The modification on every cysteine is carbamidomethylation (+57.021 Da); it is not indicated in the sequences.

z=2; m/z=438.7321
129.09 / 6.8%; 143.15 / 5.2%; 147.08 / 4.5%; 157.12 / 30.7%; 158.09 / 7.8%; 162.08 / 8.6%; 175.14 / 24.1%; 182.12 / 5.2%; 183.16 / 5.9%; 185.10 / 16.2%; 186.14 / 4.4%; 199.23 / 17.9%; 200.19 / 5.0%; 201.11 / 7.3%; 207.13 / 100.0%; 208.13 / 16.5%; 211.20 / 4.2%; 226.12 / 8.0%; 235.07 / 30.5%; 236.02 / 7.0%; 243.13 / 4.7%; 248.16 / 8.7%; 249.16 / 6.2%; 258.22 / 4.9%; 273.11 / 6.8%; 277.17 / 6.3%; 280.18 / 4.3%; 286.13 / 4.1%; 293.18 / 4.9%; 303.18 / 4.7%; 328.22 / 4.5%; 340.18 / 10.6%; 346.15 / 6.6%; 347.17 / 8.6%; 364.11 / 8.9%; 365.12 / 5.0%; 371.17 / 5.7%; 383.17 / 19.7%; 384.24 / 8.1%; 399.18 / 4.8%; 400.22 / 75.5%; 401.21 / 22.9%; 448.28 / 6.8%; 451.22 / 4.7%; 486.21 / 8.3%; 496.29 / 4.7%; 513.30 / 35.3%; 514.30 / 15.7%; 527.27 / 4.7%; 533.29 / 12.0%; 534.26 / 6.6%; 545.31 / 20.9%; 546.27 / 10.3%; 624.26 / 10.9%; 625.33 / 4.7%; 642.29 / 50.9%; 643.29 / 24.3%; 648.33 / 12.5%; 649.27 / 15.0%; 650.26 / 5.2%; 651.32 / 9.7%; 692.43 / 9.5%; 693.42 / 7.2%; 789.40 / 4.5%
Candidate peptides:
1. SFELPGAR | 99%
Modified residues: none | Matched intensity: 55% | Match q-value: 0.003 | Protein match: Aminopeptidase N (Tery_0295, Q119P9) | Precursor neutral mass: 875.450 Da
Fragment ions: 157.12 = y1-H2O, 175.14 = y1, 207.13 = a2, 235.07 = b2, 286.13 = y3-NH3, 303.18 = y3, 346.15 = b3-H2O, 364.11 = b3, 383.17 = y4-NH3, 400.22 = y4, 401.21 = y4 M+1, 496.29 = y5-NH3, 513.30 = y5, 514.30 = y5 M+1, 642.29 = y6, 643.29 = y6 M+1, 789.40 = y7

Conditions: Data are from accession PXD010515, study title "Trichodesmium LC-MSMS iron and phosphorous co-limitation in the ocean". This one is from Trichodesmium erythraeum IMS101. Experimental condition: strain: IMS101. Digest: trypsin. Spectra from Orbitrap Fusion. Fragment tolerance: 0.5 m/z.